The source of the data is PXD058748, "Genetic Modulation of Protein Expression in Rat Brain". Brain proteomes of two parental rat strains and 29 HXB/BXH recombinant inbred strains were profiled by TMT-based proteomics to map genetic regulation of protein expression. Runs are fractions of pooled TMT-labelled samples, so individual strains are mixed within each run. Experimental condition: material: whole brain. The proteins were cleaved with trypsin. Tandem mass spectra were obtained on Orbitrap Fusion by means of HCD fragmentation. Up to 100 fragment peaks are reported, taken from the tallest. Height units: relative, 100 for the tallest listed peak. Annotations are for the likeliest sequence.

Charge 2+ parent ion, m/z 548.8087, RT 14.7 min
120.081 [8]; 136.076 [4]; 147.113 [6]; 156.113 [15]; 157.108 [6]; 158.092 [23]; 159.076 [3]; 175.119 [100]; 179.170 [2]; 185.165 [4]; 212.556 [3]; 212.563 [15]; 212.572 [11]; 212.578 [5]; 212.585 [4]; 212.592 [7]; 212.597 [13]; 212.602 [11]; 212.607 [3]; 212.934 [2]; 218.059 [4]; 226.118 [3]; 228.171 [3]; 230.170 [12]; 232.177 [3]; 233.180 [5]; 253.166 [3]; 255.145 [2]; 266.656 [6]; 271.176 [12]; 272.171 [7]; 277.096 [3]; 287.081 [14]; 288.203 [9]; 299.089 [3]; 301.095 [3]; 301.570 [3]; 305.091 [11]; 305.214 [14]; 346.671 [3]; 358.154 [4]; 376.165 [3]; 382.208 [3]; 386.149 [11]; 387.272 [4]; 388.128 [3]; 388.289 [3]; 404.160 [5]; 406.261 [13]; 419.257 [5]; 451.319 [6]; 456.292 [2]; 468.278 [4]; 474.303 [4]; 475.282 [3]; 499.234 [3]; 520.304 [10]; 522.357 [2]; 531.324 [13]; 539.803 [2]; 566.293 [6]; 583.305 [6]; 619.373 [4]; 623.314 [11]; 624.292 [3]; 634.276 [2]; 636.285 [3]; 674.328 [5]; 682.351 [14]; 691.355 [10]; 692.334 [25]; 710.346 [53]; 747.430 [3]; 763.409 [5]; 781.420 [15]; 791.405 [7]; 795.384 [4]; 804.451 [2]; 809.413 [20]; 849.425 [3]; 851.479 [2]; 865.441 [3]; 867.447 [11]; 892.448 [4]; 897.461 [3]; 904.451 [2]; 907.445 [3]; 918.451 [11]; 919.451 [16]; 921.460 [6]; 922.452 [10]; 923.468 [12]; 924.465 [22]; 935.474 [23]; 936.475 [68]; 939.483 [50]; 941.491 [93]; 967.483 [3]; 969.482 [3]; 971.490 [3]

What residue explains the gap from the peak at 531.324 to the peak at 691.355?
The two peaks differ by 160.031; this matches cysteine (C) with carbamidomethylation, residue mass 160.031.

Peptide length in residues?
It has 7 residues.

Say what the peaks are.
y1 175.119, y2 288.203, y3 387.272, y4 474.303, y5 531.324, y6 691.355, b1 406.261, b2 566.293, b3 623.314, b4 710.346, b5 809.413, y1-H2O 157.108, y1-NH3 158.092, y2-NH3 271.176, y4-H2O 456.292, y6-NH3 674.328, b4-H2O 692.334, b5-H2O 791.405, a4 682.351, a5 781.420, parent-H2O^2 539.803, internal C(cam)GS-H2O 287.081, internal C(cam)GS 305.091, internal C(cam)GSV 404.160, tag ion 305.214

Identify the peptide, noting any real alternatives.
1) (tmtpro)-TC(cam)GSVLR (confidence 0.99)

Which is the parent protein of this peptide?
Diacylglycerol kinase (Dgkh, D3ZSZ6), residues 458 to 464; number of other genes with the same peptide: 2.

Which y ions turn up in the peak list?
y1, y2, y3, y4, y5 and y6.